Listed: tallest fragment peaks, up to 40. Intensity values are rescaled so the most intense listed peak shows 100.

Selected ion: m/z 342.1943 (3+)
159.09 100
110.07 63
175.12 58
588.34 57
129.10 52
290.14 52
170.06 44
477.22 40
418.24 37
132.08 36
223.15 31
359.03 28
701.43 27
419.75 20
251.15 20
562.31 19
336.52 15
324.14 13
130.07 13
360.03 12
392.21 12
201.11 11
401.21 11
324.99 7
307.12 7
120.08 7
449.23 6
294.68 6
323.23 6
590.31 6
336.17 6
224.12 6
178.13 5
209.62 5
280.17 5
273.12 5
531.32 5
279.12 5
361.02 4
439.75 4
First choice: WHLGLKDR
Est. probability: 99%
PTMs: none
Formula: C47H73N15O11
Precursor mass error: -0.3 ppm
Matched intensity: 62%
Bonds covered: 7 of 7
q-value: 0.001
Precursor neutral mass: 1023.561 Da
Assignments: imm. W 159.09; imm. H 110.07; y(1) 175.12; y(5) 588.34; y(2) 290.14; y(3) 418.24; internal HL-CO 223.15; y(6) 701.43; y(7)++ 419.75; internal HL 251.15; parent-NH3+++ 336.52; b(2) 324.14; y(3)-NH3++ 201.11; y(3)-NH3 401.21; y(5)++ 294.68; y(3)++ 209.62; y(7)+++ 280.17; y(2)-NH3 273.12; y(4) 531.32

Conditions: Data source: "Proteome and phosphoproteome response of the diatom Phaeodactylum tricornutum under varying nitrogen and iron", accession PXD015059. The peptides come from proteins digested with trypsin. Analysis was carried out on LTQ Orbitrap Velos.